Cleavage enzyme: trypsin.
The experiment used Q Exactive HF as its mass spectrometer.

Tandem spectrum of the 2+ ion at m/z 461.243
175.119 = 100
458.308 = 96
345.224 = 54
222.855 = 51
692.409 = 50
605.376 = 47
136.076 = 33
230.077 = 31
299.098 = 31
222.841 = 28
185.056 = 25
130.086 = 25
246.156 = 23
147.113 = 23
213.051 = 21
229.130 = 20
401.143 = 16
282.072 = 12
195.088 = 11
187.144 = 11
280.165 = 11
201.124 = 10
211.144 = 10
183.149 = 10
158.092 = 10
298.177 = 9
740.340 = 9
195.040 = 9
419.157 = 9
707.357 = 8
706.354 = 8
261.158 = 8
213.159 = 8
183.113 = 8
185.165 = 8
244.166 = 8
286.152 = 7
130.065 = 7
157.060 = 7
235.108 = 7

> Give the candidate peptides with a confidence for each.
DNSFIVAR
Est. probability: 99%

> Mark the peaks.
| m/z | ion |
|---|---|
| 175.12 | y1 |
| 458.31 | y4 |
| 345.22 | y3 |
| 692.41 | y6 |
| 605.38 | y5 |
| 230.08 | b2 |
| 299.10 | b3-H2O |
| 246.16 | y2 |
| 213.05 | b2-NH3 |
| 229.13 | y2-NH3 |
| 158.09 | y1-NH3 |
| 261.16 | internal-FI |
| 213.16 | internal-IV |
| 185.17 | internal-IV-CO |
| 235.11 | internal-SF |

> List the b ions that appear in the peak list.
b2.